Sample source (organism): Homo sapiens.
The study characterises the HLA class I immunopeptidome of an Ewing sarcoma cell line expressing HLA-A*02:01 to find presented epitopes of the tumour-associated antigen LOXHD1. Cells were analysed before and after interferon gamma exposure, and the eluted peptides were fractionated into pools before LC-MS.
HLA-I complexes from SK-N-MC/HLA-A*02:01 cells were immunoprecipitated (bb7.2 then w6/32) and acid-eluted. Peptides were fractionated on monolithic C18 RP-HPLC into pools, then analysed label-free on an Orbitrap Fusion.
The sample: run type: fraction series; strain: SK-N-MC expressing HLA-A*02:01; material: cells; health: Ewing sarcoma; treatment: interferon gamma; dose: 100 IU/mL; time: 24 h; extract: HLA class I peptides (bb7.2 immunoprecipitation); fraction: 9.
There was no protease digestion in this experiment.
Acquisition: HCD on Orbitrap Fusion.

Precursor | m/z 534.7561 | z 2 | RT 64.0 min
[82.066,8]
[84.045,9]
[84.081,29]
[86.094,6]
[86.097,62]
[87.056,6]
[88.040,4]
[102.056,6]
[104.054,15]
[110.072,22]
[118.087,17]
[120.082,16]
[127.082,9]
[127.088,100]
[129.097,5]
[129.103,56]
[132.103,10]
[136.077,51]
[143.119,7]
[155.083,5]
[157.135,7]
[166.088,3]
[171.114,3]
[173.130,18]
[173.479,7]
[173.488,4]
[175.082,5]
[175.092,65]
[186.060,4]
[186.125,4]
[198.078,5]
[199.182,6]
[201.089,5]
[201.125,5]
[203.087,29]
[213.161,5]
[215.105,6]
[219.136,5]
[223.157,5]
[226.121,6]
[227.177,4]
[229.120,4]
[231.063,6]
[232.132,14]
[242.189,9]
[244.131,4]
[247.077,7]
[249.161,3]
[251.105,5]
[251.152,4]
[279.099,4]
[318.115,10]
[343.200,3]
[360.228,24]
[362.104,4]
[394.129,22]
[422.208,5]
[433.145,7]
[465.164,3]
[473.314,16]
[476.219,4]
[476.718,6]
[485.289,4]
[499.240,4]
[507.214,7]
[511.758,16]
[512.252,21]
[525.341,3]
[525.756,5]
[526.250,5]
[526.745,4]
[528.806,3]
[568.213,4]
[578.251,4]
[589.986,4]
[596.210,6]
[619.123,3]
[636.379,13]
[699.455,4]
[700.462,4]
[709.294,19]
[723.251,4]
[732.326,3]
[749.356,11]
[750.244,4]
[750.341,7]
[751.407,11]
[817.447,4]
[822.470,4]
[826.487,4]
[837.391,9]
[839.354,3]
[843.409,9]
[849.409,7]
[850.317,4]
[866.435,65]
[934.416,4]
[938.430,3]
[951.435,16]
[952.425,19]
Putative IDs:
- AMDDYLKNV 0.99
Modified residues: none
Molecular formula: C46H73N11O16S
Calculated mass: 1067.4957 Da
Cleavages seen: 8 of 8
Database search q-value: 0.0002
Protein match: Leucine-rich repeat serine/threonine-protein kinase 2 (LRRK2, Q5S007)
Residues: 703-711
Species: Homo sapiens
Order taken from the database: none
Matched peaks: 866.435 y7; 175.092 a2; 86.097 Imm-L/I; 136.077 Imm-Y; 203.087 b2; 84.081 Imm-K-NH3; 360.228 y3; 394.129 internal DDY; 709.294 b6; 118.087 y1; 951.435 b8; 473.314 y4; 104.054 Imm-M; 232.132 y2; 636.379 y5; 751.407 y6; 318.115 b3; 837.391 b7; 242.189 internal LK; 507.214 internal DDYL; 247.077 internal MD; 433.145 b4; 849.409 y7-NH3; 87.056 Imm-N; 231.063 internal DD; 215.105 y2-NH3; 596.210 b5; 525.756 precursor-H2O++; 251.105 internal DY-CO; 526.250 precursor-NH3++; 279.099 internal DY; 362.104 internal MDD; 88.040 Imm-D; 476.219 b8++; 568.213 a5; 499.240 y8++; 934.416 b8-NH3; 343.200 y3-NH3